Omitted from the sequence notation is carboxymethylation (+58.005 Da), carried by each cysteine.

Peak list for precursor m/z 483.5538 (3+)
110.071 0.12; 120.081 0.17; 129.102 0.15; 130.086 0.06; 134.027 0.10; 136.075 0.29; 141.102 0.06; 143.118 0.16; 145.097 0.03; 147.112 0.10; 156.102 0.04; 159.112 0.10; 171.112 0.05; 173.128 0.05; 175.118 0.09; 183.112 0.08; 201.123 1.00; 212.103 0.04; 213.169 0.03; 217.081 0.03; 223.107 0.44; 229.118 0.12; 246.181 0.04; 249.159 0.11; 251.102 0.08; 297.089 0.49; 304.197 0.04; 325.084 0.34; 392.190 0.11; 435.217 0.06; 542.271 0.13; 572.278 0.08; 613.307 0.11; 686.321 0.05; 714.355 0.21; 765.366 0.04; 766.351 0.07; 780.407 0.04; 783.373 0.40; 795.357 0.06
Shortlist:
  DLCYIPNHSNSK | near certain, 99%
Molecular formula: C61H93N17O22S
Calculated monoisotopic mass: 1447.6402 Da
Share of listed intensity explained: 61%
Bond coverage: 6 of 11
Precursor neutral mass: 1447.640 Da
Peaks accounted for:
mz,ion
147.112,y1
435.217,y4
572.278,y5
686.321,y6
783.373,y7
392.190,y7(2+)
229.118,b2
129.102,y1-18
130.086,y1-17
765.366,y7-18
766.351,y7-17
201.123,a2
212.103,internal PN
297.089,internal CY-28
325.084,internal CY
110.071,imm(H)
136.075,imm(Y)

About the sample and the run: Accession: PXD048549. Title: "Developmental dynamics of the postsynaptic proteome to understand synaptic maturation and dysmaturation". The study covers Callithrix jacchus and Mus musculus. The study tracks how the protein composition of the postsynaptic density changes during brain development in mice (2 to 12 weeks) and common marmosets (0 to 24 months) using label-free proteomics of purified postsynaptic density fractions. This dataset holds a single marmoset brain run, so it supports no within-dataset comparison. The sample: health: normal; time: adult; extract: postsynaptic density fraction. Digestion was done with trypsin. Data were collected with HCD fragmentation on Q Exactive HF-X.